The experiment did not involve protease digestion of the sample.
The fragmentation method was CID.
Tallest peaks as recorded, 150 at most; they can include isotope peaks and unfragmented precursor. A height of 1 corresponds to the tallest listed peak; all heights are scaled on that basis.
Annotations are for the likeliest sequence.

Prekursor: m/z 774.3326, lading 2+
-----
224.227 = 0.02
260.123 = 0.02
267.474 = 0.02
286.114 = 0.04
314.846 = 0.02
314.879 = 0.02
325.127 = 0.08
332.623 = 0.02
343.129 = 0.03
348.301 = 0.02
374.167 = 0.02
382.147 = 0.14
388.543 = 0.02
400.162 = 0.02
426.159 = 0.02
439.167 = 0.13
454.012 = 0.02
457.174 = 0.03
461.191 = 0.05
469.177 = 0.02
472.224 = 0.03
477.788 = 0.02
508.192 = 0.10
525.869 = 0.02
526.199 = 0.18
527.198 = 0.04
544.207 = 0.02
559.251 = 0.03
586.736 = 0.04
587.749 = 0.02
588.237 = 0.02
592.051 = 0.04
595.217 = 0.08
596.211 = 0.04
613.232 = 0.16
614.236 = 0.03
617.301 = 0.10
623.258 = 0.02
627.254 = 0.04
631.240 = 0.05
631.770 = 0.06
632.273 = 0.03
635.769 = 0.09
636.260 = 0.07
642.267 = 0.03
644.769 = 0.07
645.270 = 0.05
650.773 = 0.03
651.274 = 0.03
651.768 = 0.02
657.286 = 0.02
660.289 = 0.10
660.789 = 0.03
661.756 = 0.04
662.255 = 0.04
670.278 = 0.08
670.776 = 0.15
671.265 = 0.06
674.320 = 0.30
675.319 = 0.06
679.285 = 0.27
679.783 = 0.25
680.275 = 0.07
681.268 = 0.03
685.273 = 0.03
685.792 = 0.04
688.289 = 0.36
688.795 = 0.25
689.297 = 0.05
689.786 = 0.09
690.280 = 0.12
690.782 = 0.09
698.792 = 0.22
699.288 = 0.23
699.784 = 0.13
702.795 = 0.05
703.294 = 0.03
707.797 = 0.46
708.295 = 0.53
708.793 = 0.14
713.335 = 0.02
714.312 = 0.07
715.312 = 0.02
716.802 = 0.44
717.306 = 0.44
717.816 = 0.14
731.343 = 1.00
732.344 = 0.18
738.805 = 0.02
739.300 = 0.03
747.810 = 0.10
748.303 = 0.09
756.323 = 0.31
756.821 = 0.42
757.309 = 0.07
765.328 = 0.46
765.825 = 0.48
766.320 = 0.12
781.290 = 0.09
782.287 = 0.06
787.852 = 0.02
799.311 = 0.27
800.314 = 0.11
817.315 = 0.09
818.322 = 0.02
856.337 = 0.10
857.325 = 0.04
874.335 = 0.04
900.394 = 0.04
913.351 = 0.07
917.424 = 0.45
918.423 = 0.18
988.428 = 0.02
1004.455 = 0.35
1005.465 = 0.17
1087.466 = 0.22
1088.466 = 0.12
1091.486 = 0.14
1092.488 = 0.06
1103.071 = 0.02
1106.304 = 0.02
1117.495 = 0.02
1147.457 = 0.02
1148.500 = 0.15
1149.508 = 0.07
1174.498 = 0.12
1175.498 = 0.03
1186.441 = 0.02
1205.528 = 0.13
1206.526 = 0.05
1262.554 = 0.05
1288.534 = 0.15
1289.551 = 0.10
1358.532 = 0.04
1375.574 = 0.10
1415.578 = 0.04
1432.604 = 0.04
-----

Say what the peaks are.
260.12 [y3 +SGP] | 374.17 [y4 +N] | 461.19 [y5 +S] | 617.30 [y6 +R] | 674.32 [y7 +G] | 731.34 [y8 +G] | 917.42 [y9 +W] | 1004.46 [y10 +S] | 1091.49 [y11 +S] | 1148.50 [y12 +G] | 1205.53 [y13 +G] | 1262.55 [y14 +G] | 631.77 [y14^2+] | 660.29 [y15^2+ +G] | 717.31 [y17^2+ +GG] | 286.11 [b5] | 343.13 [b6 +G] | 400.16 [b7 +G] | 457.17 [b8 +G] | 544.21 [b9 +S] | 631.24 [b10 +S] | 817.32 [b11 +W] | 874.34 [b12 +G] | 1087.47 [b14 +GR] | 1174.50 [b15 +S] | 587.75 [b15^2+] | 1288.53 [b16 +N] | 644.77 [b16^2+] | 1375.57 [b17 +S] | 688.29 [b17^2+] | 1432.60 [b18 +G] | 716.80 [b18^2+] | 657.29 [y7-NH3] | 713.34 [y8-H2O] | 714.31 [y8-NH3] | 900.39 [y9-NH3] | 623.26 [y14-NH3^2+] | 680.28 [y16-NH3^2+] | 325.13 [b6-H2O] | 382.15 [b7-H2O] | 439.17 [b8-H2O] | 526.20 [b9-H2O] | 613.23 [b10-H2O] | 799.31 [b11-H2O] | 856.34 [b12-H2O] | 913.35 [b13-H2O] | 635.77 [b16-H2O^2+] | 636.26 [b16-NH3^2+] | 1358.53 [b17-NH3] | 679.29 [b17-H2O^2+] | 1415.58 [b18-NH3] | 707.80 [b18-H2O^2+] | 708.30 [b18-NH3^2+] | 765.33 [precursor-H2O^2+] | 765.83 [precursor-NH3^2+] | 527.20 [b9-H2O iso1] | 614.24 [b10-H2O iso1] | 632.27 [y14^2+ iso1] | 645.27 [b16^2+ iso1] | 660.79 [y15^2+ iso1] | 675.32 [y7 iso1] | 679.78 [b17-H2O^2+ iso1] | 688.80 [b17^2+ iso1] | 689.30 [b17^2+ iso2] | 708.79 [b18-NH3^2+ iso1] | 715.31 [y8-NH3 iso1] | 732.34 [y8 iso1] | 766.32 [precursor-NH3^2+ iso1] | 800.31 [b11-H2O iso1] | 818.32 [b11 iso1] | 918.42 [y9 iso1] | 1005.47 [y10 iso1] | 1088.47 [b14 iso1] | 1092.49 [y11 iso1] | 1149.51 [y12 iso1] | 1175.50 [b15 iso1] | 1206.53 [y13 iso1]

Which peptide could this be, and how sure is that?
GGGGGGGGSSWGGRSNSGP - confident

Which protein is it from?
Heterogeneous nuclear ribonucleoprotein A0 (HNRNPA0, Q13151), residues 271 to 289.

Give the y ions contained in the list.
y3, y4, y5, y6, y7, y8, y9, y10, y11, y12, y13, y14, y15 and y17.